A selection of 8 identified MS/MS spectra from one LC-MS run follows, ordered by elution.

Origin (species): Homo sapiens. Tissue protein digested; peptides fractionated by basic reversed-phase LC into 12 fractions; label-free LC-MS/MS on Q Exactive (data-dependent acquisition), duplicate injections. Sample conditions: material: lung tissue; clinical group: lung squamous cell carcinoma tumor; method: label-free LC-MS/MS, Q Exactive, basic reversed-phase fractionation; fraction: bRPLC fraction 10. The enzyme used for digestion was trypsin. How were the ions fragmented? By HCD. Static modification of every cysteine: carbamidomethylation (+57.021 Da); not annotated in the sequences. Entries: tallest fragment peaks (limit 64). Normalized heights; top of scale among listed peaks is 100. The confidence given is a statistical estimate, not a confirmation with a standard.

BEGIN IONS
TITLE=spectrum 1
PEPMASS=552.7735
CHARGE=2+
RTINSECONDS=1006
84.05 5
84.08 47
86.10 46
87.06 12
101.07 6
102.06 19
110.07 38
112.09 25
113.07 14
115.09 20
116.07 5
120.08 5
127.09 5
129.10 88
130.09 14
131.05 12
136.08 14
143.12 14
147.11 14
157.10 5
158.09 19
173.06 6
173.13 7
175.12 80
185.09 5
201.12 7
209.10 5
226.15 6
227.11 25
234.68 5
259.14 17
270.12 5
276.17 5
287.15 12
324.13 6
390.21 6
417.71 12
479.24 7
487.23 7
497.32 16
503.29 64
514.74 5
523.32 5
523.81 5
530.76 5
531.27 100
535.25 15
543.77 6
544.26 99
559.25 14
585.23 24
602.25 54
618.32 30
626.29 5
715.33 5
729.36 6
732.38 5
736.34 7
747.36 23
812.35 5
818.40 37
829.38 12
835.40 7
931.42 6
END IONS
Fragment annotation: 175.12 = y1 +R; 276.17 = y2 +T; 390.21 = y3 +N; 503.29 = y4 +L; 618.32 = y5 +D; 747.36 = y6 +E; 818.40 = y7 +A; 131.05 = b1 +[Carbamyl]-S; 287.15 = b2 +R; 487.23 = b4 +AE; 602.25 = b5 +D; 715.33 = b6 +L; 829.38 = b7 +N; 158.09 = y1-NH3; 259.14 = y2-NH3; 729.36 = y6-H2O; 479.24 = y8-NH3++; 270.12 = b2-NH3; 585.23 = b5-NH3; 812.35 = b7-NH3; 543.77 = precursor-H2O++; 544.26 = precursor-NH3++; 84.05 = imm E-H2O; 86.10 = imm L/I; 87.06 = imm N; 102.06 = imm E; 112.09 = imm R-NH3
Candidates, best first:
1. [Carbamyl]-SRAEDLNTR 99%
Modified residues: carbamylation on the N-terminus; Elemental formula: C42H73N17O18; Observed mass: 1103.532 Da

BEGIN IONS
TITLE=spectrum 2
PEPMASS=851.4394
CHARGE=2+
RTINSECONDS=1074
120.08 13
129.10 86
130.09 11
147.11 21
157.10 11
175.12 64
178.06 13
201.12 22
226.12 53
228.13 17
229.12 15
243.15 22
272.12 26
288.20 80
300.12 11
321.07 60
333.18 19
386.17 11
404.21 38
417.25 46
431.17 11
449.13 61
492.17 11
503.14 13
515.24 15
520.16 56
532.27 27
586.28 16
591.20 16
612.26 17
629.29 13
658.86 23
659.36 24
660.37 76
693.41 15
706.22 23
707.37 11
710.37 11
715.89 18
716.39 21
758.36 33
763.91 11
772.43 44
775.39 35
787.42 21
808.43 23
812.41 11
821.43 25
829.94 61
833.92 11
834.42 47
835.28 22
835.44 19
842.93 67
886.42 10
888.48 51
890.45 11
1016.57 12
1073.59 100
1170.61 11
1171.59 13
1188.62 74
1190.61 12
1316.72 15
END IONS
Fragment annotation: 175.12 = y1 +R; 288.20 = y2 +I; 417.25 = y3 +E; 532.27 = y4 +D; 660.37 = y5 +K; 775.39 = y6 +D; 888.48 = y7 +L; 1016.57 = y8 +K; 1073.59 = y9 +G; 1188.62 = y10 +D; 1316.72 = y11 +K; 658.86 = y11++; 715.89 = y12++ +N; 772.43 = y13++ +L; 272.12 = b2 +[Carbamyl]-DL; 386.17 = b3 +N; 629.29 = b5 +KD; 1170.61 = b10; 515.24 = y4-NH3; 758.36 = y6-NH3; 1171.59 = y10-NH3; 707.37 = y12-NH3++; 763.91 = y13-NH3++; 612.26 = b5-NH3; 842.93 = precursor-NH3++; 201.12 = int LD-CO; 228.13 = int LN; 229.12 = int LD; 243.15 = int NK; 659.36 = y11++ M+1; 716.39 = y12++ M+1
Candidates, best first:
1. [Carbamyl]-DLNKDGKLDKDEIR 99%
Modified residues: carbamylation on the N-terminus; Elemental formula: C70H120N22O27; Observed mass: 1700.864 Da

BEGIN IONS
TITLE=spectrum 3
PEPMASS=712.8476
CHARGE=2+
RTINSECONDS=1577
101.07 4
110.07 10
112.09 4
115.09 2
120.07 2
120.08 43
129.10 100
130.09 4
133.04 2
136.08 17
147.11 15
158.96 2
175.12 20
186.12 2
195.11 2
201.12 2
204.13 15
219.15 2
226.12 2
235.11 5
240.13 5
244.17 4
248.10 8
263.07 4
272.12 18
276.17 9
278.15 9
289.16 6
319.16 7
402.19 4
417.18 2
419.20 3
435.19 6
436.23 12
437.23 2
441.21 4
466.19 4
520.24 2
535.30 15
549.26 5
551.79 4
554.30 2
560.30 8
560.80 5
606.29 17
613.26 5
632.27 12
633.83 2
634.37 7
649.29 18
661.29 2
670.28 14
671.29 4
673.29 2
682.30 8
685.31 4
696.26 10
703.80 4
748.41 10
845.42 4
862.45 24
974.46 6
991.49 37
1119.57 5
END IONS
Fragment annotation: 175.12 = y1 +R; 289.16 = y2 +N; 436.23 = y3 +F; 535.30 = y4 +V; 634.37 = y5 +V; 748.41 = y6 +N; 862.45 = y7 +N; 991.49 = y8 +E; 1119.57 = y9 +K; 560.30 = y9++; 633.83 = y10++ +F; 419.20 = y3-NH3; 845.42 = y7-NH3; 974.46 = y8-NH3; 551.79 = y9-NH3++; 417.18 = b3-NH3; 112.09 = imm R-NH3; 120.08 = imm F
Candidates, best first:
1. [Carbamyl]-DFKENNVVFNR 99%
Modified residues: carbamylation on the N-terminus; Elemental formula: C62H93N19O20; Observed mass: 1423.681 Da

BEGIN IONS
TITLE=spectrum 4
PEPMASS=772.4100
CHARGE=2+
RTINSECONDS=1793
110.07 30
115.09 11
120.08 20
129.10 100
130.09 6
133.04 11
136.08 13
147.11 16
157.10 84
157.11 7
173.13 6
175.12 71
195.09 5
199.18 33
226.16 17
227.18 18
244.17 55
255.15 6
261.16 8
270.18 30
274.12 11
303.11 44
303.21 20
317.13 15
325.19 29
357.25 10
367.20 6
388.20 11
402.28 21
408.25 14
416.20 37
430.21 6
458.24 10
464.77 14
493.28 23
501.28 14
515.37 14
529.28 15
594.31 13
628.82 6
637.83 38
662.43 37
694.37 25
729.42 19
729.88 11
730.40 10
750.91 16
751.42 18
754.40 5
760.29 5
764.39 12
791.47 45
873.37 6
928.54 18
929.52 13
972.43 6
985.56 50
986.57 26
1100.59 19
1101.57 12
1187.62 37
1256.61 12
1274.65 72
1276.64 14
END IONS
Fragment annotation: 175.12 = y1 +R; 303.21 = y2 +K; 402.28 = y3 +V; 515.37 = y4 +I; 662.43 = y5 +F; 791.47 = y6 +E; 928.54 = y7 +H; 464.77 = y7++; 985.56 = y8 +G; 493.28 = y8++; 1100.59 = y9 +D; 1187.62 = y10 +S; 594.31 = y10++; 1274.65 = y11 +S; 637.83 = y11++; 694.37 = y12++ +I; 157.10 = b1 +[Carbamyl]-L; 270.18 = b2 +I; 157.11 = y1-H2O; 628.82 = y11-H2O++; 129.10 = a1; 195.09 = int GH; 261.16 = int FI; 110.07 = imm H; 120.08 = imm F
Candidates, best first:
1. [Carbamyl]-LISSDGHEFIVKR 90%
Modified residues: carbamylation on the N-terminus; Elemental formula: C68H110N20O21; Observed mass: 1542.805 Da

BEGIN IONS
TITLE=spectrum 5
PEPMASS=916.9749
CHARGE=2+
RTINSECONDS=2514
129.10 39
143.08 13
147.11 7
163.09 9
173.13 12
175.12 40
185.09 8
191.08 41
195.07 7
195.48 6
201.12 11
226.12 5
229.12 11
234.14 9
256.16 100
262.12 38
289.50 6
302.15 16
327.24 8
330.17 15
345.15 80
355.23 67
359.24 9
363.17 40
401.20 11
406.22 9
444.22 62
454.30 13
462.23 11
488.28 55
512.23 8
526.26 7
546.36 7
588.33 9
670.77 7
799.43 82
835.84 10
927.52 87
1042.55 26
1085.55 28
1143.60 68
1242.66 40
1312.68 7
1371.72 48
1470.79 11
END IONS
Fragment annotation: 175.12 = y1 +R; 359.24 = y3 +AL; 488.28 = y4 +E; 799.43 = y7 +PVD; 927.52 = y8 +K; 1042.55 = y9 +D; 1143.60 = y10 +T; 1242.66 = y11 +V; 1371.72 = y12 +E; 1470.79 = y13 +V; 191.08 = b1 +[Carbamyl]-F; 262.12 = b2 +A; 363.17 = b3 +T; 462.23 = b4 +V; 345.15 = b3-H2O; 444.22 = b4-H2O; 163.09 = a1; 173.13 = int TV-CO; 201.12 = int TV; 229.12 = int VE; 330.17 = int TVE; 401.20 = int ATVE; 512.23 = int PVDEA
Candidates, best first:
1. [Carbamyl]-FATVEVTDKPVDEALR 99%
Modified residues: carbamylation on the N-terminus; Elemental formula: C80H129N21O28; Observed mass: 1831.935 Da

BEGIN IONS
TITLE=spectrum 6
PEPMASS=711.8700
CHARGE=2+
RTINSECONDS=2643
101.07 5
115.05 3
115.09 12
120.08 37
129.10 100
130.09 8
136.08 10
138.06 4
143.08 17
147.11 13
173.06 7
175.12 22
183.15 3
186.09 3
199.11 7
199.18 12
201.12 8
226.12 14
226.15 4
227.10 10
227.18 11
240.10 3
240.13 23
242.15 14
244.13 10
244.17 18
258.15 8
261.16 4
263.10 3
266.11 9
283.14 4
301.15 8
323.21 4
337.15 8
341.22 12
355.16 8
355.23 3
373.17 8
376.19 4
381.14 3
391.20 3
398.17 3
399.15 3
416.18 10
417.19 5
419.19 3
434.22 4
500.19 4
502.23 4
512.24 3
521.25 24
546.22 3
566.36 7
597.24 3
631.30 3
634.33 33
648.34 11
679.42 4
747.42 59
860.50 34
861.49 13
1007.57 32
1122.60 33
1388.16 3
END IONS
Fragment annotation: 175.12 = y1 +R; 434.22 = y3 +CV; 521.25 = y4 +S; 634.33 = y5 +L; 747.42 = y6 +I; 860.50 = y7 +I; 1007.57 = y8 +F; 1122.60 = y9 +D; 173.06 = b1 +[Carbamyl]-E; 301.15 = b2 +K; 416.18 = b3 +D; 417.19 = y3-NH3; 283.14 = b2-H2O; 398.17 = b3-H2O; 399.15 = b3-NH3; 546.22 = b4-NH3; 199.18 = int II-CO; 201.12 = int LS; 227.18 = int II; 244.13 = int KD; 261.16 = int FI; 263.10 = int DF; 376.19 = int DFI; 391.20 = int KDF; 120.08 = imm F
Candidates, best first:
1. [Carbamyl]-EKDFIILSCVR 90%
Modified residues: carbamylation on the N-terminus; Elemental formula: C62H103N17O19S; Observed mass: 1421.725 Da

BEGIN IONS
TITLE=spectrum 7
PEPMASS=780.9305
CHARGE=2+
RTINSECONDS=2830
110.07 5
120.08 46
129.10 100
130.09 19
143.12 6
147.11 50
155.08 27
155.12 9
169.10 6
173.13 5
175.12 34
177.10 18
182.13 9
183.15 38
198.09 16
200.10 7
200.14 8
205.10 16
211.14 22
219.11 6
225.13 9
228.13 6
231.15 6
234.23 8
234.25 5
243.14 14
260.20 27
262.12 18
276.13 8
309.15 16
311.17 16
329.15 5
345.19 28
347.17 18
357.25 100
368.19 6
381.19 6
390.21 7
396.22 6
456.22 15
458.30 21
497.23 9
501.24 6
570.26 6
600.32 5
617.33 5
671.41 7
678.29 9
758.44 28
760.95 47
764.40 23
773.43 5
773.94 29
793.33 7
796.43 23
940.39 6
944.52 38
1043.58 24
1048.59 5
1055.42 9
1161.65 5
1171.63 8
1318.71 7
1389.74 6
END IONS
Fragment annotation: 147.11 = y1 +K; 260.20 = y2 +L; 357.25 = y3 +P; 458.30 = y4 +T; 671.41 = y6 +NV; 758.44 = y7 +S; 944.52 = y8 +W; 1043.58 = y9 +V; 1171.63 = y10 +Q; 1318.71 = y11 +F; 1389.74 = y12 +A; 243.14 = b2 +[Carbamyl]-KA; 390.21 = b3 +F; 617.33 = b5 +QV; 129.10 = y1-H2O; 130.09 = y1-NH3; 225.13 = b2-H2O; 501.24 = b4-NH3; 600.32 = b5-NH3; 347.17 = int AFQ; 120.08 = imm F
Candidates, best first:
1. [Carbamyl]-KAFQVWSNVTPLK 99%
Modified residues: carbamylation on the N-terminus; Elemental formula: C73H113N19O19; Observed mass: 1559.846 Da

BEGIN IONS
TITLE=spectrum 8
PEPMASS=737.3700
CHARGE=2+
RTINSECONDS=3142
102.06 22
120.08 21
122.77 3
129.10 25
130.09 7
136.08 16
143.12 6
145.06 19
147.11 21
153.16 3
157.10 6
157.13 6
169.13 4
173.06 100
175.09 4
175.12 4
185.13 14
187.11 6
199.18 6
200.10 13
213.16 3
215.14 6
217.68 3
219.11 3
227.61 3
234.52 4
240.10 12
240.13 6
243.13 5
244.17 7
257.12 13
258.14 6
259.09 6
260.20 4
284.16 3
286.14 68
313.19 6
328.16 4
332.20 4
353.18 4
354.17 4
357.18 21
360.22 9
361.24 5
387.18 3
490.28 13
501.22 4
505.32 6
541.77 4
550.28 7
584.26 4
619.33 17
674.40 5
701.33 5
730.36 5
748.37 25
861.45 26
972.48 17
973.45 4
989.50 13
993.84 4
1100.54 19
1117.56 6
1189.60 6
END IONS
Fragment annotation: 147.11 = y1 +K; 260.20 = y2 +I; 361.24 = y3 +T; 490.28 = y4 +E; 619.33 = y5 +E; 748.37 = y6 +E; 861.45 = y7 +I; 173.06 = b1 +[Carbamyl]-E; 286.14 = b2 +L; 357.18 = b3 +A; 129.10 = y1-H2O; 130.09 = y1-NH3; 730.36 = y6-H2O; 972.48 = y8-NH3; 1100.54 = y9-NH3; 550.28 = y9-H2O++; 145.06 = a1; 258.14 = a2; 157.13 = int LA-CO; 185.13 = int LA; 200.10 = int AQ; 215.14 = int TI; 243.13 = int IE; 257.12 = int QQ; 259.09 = int EE; 313.19 = int LAQ; 501.22 = int IEEE; 102.06 = imm E
Candidates, best first:
1. [Carbamyl]-ELAQQIEEETIK 90%
Modified residues: carbamylation on the N-terminus; Elemental formula: C62H104N16O25; Observed mass: 1472.725 Da